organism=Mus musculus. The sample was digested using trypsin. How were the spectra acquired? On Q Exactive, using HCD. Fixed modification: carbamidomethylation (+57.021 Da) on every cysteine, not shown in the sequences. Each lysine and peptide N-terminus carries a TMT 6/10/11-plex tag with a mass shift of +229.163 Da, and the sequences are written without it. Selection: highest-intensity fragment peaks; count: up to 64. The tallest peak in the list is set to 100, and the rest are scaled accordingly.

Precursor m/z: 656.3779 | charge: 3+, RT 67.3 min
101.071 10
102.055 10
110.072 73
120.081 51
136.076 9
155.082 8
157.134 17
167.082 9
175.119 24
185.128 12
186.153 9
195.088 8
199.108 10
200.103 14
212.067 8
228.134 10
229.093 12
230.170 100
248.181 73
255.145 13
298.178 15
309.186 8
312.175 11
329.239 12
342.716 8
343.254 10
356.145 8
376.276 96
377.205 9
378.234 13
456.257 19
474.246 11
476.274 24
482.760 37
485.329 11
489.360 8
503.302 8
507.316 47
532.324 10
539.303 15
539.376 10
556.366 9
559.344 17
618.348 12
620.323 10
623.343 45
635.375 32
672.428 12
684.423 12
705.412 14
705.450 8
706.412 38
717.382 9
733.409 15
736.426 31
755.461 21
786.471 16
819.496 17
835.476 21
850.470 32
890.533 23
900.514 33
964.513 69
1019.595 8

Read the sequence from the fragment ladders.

Precursor: m/z 656.3779; charge: 3+; neutral mass: 1966.112 Da.

From a start of water plus a proton (19.018), the y ions read from the C-terminal end:
y1 376.276: +357.258 = K(+229.16)
y2 507.316: +131.040 = M
y3 635.375: +128.059 = Q
y4 706.412: +71.037 = A
y5 819.496: +113.084 = L/I
y6 890.533: +71.037 = A
End of the y ladder to MH+: 1076.59 = an unassigned stretch

We read the b series from the N-terminus, starting from a proton (1.007):
b1 377.205: +376.198 = M(+15.99) with the terminal +229.16
b2 476.274: +99.069 = V
b3 623.343: +147.069 = F
b4 736.426: +113.083 = L/I
b5 850.470: +114.044 = N
b6 964.513: +114.043 = N

Across the two ladders, b 964.513 to the complement of y 890.533: 113.08 = L/I

For the matched peptide, M[+15.9949]VFINNIALAQMK, the calculated mass is 1966.115 Da. The mass differences alone cannot distinguish L from I.

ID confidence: almost certain
Peak identities: intact tag 230.170; y1 376.276; b6 964.513; imm. F 120.081; y2 507.316; b3 623.343; y4 706.412; b6-CH4SO 900.514; y3 635.375; b5 850.470; b4 736.426; b2 476.274; y6 890.533; b3-CH4SO 559.344; y5 819.496; b5-CH4SO 786.471; b4-CH4SO 672.428; y3-NH3 618.348; imm. Q 101.071; b1 377.205